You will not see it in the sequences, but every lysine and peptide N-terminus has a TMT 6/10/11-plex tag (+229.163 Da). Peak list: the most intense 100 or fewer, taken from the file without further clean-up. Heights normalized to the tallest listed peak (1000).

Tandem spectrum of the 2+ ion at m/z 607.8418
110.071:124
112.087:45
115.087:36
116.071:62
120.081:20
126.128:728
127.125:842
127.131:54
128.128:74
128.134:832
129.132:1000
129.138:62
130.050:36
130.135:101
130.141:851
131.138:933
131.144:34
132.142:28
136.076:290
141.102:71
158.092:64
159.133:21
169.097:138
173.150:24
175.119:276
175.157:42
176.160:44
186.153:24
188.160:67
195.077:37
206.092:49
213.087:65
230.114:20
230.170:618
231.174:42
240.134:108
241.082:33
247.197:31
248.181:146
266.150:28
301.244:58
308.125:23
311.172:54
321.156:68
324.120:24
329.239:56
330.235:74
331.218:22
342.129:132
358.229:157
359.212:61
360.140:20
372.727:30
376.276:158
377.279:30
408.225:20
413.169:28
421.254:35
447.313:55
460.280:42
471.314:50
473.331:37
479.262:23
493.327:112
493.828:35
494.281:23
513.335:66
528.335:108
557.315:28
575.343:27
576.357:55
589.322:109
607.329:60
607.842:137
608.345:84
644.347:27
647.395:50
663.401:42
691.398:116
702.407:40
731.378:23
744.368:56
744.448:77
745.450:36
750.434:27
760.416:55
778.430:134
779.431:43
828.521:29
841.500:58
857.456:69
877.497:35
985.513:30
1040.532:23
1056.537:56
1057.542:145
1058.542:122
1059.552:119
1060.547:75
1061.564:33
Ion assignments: y1 +R 175.119 | y6 744.368 | y7 +L 857.456 | b1 +Q 358.229 | b2 +L 471.314 | b3 +G 528.335 | b4 +Y 691.398 | b5 +S 778.430 | b6 +V 877.497 | y1-NH3 158.092 | y2-NH3 321.156 | b5-H2O 760.416 | a1 330.235 | a4 663.401 | a5 750.434 | p 2+ 607.842 | GYS internal 308.125 | R-NH3 immonium 112.087 | Y immonium 136.076 | intact tag 230.170 | reporter ion 126.128 | reporter ion 127.125 | reporter ion 127.131 | reporter ion 128.128 | reporter ion 128.134 | reporter ion 129.132 | reporter ion 129.138 | reporter ion 130.135 | reporter ion 130.141 | reporter ion 131.138 | reporter ion 131.144 | reporter ion isotope 132.142 | intact tag isotope 231.174 | p 2+ isotope 608.345 | b5 isotope 779.431
Proposed peptides:
1. QLGYSVYR (firm)
Modified residues: only the fixed ones; Precursor mass error: +2.7 ppm; Intensity explained: 70%; Bond coverage: 7 of 7; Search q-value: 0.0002; Species: Homo sapiens; Measured neutral mass: 1213.669 Da; Residues the ladder does not order: none

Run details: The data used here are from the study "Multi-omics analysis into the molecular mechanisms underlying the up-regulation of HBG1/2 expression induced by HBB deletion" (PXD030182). organism=Homo sapiens. Recorded for this sample: strain: HUDEP2; material: cells; mixed conditions: wild type and HBB knockout. Proteins were subjected to digestion with trypsin. Spectra were acquired by HCD fragmentation; the instrument was LTQ Orbitrap.